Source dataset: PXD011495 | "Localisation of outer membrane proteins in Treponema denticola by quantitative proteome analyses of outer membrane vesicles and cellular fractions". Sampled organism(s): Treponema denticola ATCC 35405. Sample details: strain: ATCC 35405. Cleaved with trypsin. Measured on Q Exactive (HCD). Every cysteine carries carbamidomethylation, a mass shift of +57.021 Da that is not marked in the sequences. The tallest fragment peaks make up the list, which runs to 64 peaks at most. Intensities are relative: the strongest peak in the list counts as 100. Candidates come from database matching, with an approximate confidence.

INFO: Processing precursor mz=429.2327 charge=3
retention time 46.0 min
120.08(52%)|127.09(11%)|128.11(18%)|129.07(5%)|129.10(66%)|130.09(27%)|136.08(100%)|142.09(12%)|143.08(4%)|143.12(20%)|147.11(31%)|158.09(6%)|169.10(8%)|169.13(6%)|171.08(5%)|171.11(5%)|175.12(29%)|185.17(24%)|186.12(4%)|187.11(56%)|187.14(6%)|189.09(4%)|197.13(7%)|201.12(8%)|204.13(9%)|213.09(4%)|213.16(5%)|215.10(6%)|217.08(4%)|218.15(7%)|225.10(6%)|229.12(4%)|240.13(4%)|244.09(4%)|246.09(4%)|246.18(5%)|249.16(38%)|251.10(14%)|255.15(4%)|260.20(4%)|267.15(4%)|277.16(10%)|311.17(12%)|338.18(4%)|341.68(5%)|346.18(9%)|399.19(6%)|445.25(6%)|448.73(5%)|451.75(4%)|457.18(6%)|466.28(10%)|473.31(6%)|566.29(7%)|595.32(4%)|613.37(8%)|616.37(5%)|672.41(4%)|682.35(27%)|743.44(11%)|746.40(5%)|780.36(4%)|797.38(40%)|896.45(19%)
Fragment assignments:
- y1+, 175.12
- y2+, 338.18
- y3+, 466.28
- y4+, 595.32
- y5+, 682.35
- y5++, 341.68
- y6+, 797.38
- y6++, 399.19
- y7+, 896.45
- y7++, 448.73
- b2+, 277.16
- y1-NH3+, 158.09
- y6-NH3+, 780.36
- a2+, 249.16
- imm Y, 136.08
Proposed sequence: IYLVDSEKYR
How sure: near certain
Formula: C59H92N14O18
Monoisotopic mass: 1284.6714 Da
Intensity explained: 36%
Bonds covered: 8 of 9
Precursor neutral mass: 1284.676 Da